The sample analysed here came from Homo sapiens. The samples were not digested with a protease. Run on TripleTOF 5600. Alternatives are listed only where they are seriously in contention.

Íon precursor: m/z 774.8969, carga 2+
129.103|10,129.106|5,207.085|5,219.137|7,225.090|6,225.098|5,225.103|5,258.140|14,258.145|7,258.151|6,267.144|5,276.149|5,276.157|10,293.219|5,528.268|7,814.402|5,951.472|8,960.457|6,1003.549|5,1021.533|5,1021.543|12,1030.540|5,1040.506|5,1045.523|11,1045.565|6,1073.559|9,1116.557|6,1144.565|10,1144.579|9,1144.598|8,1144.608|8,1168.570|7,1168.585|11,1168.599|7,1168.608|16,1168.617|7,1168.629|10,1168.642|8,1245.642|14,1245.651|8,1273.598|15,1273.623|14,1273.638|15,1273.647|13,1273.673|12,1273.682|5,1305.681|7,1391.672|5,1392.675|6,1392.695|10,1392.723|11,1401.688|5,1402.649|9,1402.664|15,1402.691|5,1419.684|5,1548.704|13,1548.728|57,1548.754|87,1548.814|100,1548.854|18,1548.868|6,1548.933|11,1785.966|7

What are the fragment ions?
y2 (276.157) | y8 (1021.533) | y9 (1168.599) | y10 (1305.681) | y11 (1392.695) | b8 (960.457) | b9 (1073.559) | b10 (1144.598) | b11 (1273.638) | b12 (1402.664) | y2-H2O (258.145) | b7-NH3 (814.402) | b9-H2O 2+ (528.268) | a2 (129.103) | a9 (1045.565) | a11 (1245.642)

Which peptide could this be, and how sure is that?
1) GVSHFFRELAEEK, 99%

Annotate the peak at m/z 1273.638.
Ion b11 is the peak at m/z 1273.638: the first 11 residues (GVSHFFRELAE), charge 1+.

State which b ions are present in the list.
b8, b9, b10, b11 and b12.